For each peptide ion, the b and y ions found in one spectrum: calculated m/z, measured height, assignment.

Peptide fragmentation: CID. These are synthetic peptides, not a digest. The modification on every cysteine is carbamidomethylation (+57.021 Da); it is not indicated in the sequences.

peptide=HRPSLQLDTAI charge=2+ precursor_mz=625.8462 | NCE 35
(203.139,2) <y2>
(294.167,26) <b2>
(296.172,3) <b5^2+>
(304.187,8) <y3>
(391.220,3) <b3>
(416.743,6) <b7^2+>
(419.214,3) <y4>
(474.257,34) <b8^2+>
(478.252,58) <b4>
(524.780,67) <b9^2+>
(532.298,6) <y5>
(557.317,3) <y10^2+>
(560.299,100) <b10^2+>
(591.336,21) <b5>
(660.356,1) <y6>
(719.395,19) <b6>
(773.440,1) <y7>
(832.479,16) <b7>
(860.472,1) <y8>
(947.506,21) <b8>
(957.525,29) <y9>
(1048.553,3) <b9>
(1113.626,2) <y10>
(1119.591,3) <b10>

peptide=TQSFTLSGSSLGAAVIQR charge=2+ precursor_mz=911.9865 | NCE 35
(303.178,10) <y2>
(317.146,1) <b3>
(416.262,44) <y3>
(464.214,2) <b4>
(501.291,1) <y10^2+>
(515.330,42) <y4>
(565.262,4) <b5>
(573.317,1) <y12^2+>
(586.367,51) <y5>
(657.404,25) <y6>
(678.346,9) <b6>
(680.383,2) <y14^2+>
(714.426,100) <y7>
(753.917,3) <y15^2+>
(765.378,7) <b7>
(797.433,9) <y16^2+>
(822.399,7) <b8>
(827.510,38) <y8>
(861.463,2) <y17^2+>
(914.542,1) <y9>
(996.463,6) <b10>
(1001.574,25) <y10>
(1058.595,65) <y11>
(1109.547,19) <b11>
(1145.627,90) <y12>
(1166.569,8) <b12>
(1237.606,13) <b13>
(1258.711,23) <y13>
(1308.643,16) <b14>
(1359.759,20) <y14>
(1407.711,24) <b15>
(1506.828,6) <y15>
(1520.796,9) <b16>
(1593.859,11) <y16>
(1648.854,7) <b17>

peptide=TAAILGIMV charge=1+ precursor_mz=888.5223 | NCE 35
(249.127,1) <y2>
(357.213,3) <b4>
(362.211,1) <y3>
(419.232,1) <y4>
(470.297,9) <b5>
(527.319,36) <b6>
(532.316,10) <y5>
(640.403,100) <b7>
(645.400,4) <y6>
(716.438,3) <y7>
(771.443,69) <b8>
(787.475,1) <y8>

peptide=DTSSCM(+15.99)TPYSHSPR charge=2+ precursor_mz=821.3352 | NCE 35
(272.172,28) <y2>
(304.114,1) <b3>
(359.204,36) <y3>
(391.146,3) <b4>
(496.263,18) <y4>
(546.251,1) <y9^2+>
(551.177,3) <b5>
(583.295,30) <y5>
(626.266,14) <y10^2+>
(642.237,1) <b11^2+>
(669.782,21) <y11^2+>
(698.212,7) <b6>
(713.298,26) <y12^2+>
(734.279,4) <b13^2+>
(746.358,21) <y6>
(763.822,72) <y13^2+>
(799.260,38) <b7>
(843.411,100) <y7>
(896.312,1) <b8>
(944.458,27) <y8>
(1059.376,10) <b9>
(1091.494,8) <y9>
(1146.408,2) <b10>
(1283.467,17) <b11>
(1338.557,2) <y11>
(1370.499,10) <b12>

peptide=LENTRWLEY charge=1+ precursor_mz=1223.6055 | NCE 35
(357.177,1) <b3>
(424.208,1) <y3>
(458.225,2) <b4>
(610.287,2) <y4>
(614.326,28) <b5>
(766.388,11) <y5>
(800.405,16) <b6>
(867.436,9) <y6>
(913.489,16) <b7>
(981.479,70) <y7>
(1042.532,100) <b8>
(1110.521,1) <y8>

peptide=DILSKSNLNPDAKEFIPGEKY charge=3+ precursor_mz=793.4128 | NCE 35
(229.118,2) <b2>
(248.624,1) <y4^2+>
(279.168,1) <b5^2+>
(297.150,2) <y5^2+>
(310.176,8) <y2>
(342.202,4) <b3>
(353.692,1) <y6^2+>
(379.706,1) <b7^2+>
(427.226,1) <y7^2+>
(429.234,6) <b4>
(436.248,1) <b8^2+>
(439.219,1) <y3>
(491.748,1) <y8^2+>
(493.269,1) <b9^2+>
(496.240,3) <y4>
(555.795,3) <y9^2+>
(557.329,5) <b5>
(591.314,20) <y10^2+>
(593.293,100) <y5>
(599.309,1) <b11^2+>
(634.828,1) <b12^2+>
(644.361,8) <b6>
(648.827,1) <y11^2+>
(697.354,15) <y12^2+>
(706.377,13) <y6>
(754.375,6) <y13^2+>
(758.404,7) <b7>
(763.396,9) <b14^2+>
(810.917,3) <y14^2+>
(836.931,6) <b15^2+>
(853.445,14) <y7>
(867.938,5) <y15^2+>
(871.488,15) <b8>
(893.473,36) <b16^2+>
(911.455,50) <y16^2+>
(941.999,1) <b17^2+>
(970.510,6) <b18^2+>
(975.502,22) <y17^2+>
(982.488,21) <y8>
(985.531,27) <b9>
(1019.018,53) <y18^2+>
(1035.031,28) <b19^2+>
(1075.560,32) <y19^2+>
(1082.584,2) <b10>
(1099.079,5) <b20^2+>
(1110.583,6) <y9>
(1181.620,7) <y10>
(1197.611,20) <b11>
(1268.648,8) <b12>
(1296.647,2) <y11>
(1393.700,8) <y12>
(1396.743,2) <b13>
(1507.743,1) <y13>
(1525.786,1) <b14>
(1620.827,1) <y14>
(1672.854,1) <b15>
(1734.870,1) <y15>
(1785.938,1) <b16>
(1821.902,1) <y16>
(1882.991,1) <b17>

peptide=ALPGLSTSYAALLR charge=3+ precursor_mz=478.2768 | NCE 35
(175.119,4) <y1>
(185.128,35) <b2>
(201.147,3) <y3^2+>
(236.666,3) <y4^2+>
(272.184,6) <y5^2+>
(282.181,1) <b3>
(288.203,13) <y2>
(339.203,1) <b4>
(353.716,5) <y6^2+>
(397.232,3) <y7^2+>
(401.287,17) <y3>
(452.287,6) <b5>
(472.324,18) <y4>
(491.272,1) <y9^2+>
(539.319,1) <b6>
(543.361,9) <y5>
(576.325,1) <y11^2+>
(624.851,100) <y12^2+>
(640.366,1) <b7>
(681.393,1) <y13^2+>
(706.425,2) <y6>
(727.398,1) <b8>
(793.457,1) <y7>
(890.462,1) <b9>
(961.499,1) <b10>
(981.536,1) <y9>
(1032.536,1) <b11>
(1145.620,1) <b12>

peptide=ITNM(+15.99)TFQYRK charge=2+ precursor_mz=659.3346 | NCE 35
(215.139,10) <b2>
(303.214,18) <y2>
(329.182,10) <b3>
(371.206,2) <y5^2+>
(421.730,2) <y6^2+>
(466.277,33) <y3>
(476.217,10) <b4>
(495.247,18) <y7^2+>
(552.269,100) <y8^2+>
(577.265,25) <b5>
(586.282,27) <b9^2+>
(594.336,54) <y4>
(602.793,89) <y9^2+>
(724.333,9) <b6>
(741.404,35) <y5>
(842.452,55) <y6>
(852.392,7) <b7>
(989.487,15) <y7>
(1015.455,5) <b8>
(1103.530,17) <y8>
(1171.556,12) <b9>
(1204.578,6) <y9>

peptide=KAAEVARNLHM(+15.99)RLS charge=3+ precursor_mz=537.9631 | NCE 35
(188.121,1) <y3^2+>
(200.139,2) <b2>
(219.134,1) <y2>
(250.147,1) <b5^2+>
(271.176,1) <b3>
(285.666,1) <b6^2+>
(330.168,1) <y5^2+>
(363.716,1) <b7^2+>
(375.235,1) <y3>
(386.710,1) <y6^2+>
(400.219,1) <b4>
(420.738,1) <b8^2+>
(477.280,4) <b9^2+>
(499.287,4) <b5>
(522.270,5) <y4>
(545.809,3) <b10^2+>
(557.301,10) <y9^2+>
(570.325,1) <b6>
(606.835,12) <y10^2+>
(619.327,2) <b11^2+>
(659.329,4) <y5>
(671.356,10) <y11^2+>
(697.378,2) <b12^2+>
(706.875,52) <y12^2+>
(726.426,1) <b7>
(742.394,100) <y13^2+>
(753.920,10) <b13^2+>
(772.413,1) <y6>
(840.469,1) <b8>
(886.456,1) <y7>
(953.553,1) <b9>
(1042.557,1) <y8>
(1090.612,1) <b10>
(1393.748,1) <b12>

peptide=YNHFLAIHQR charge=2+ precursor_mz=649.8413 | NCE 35
(278.114,4) <b2>
(303.178,11) <y2>
(338.166,2) <b5^2+>
(369.224,5) <y6^2+>
(415.172,17) <b3>
(430.227,1) <b7^2+>
(440.236,24) <y3>
(511.288,100) <y8^2+>
(553.320,22) <y4>
(562.241,16) <b4>
(568.310,18) <y9^2+>
(624.358,40) <y5>
(675.325,21) <b5>
(737.442,42) <y6>
(746.362,14) <b6>
(859.446,20) <b7>
(884.510,39) <y7>
(996.505,13) <b8>
(1021.569,9) <y8>
(1124.564,8) <b9>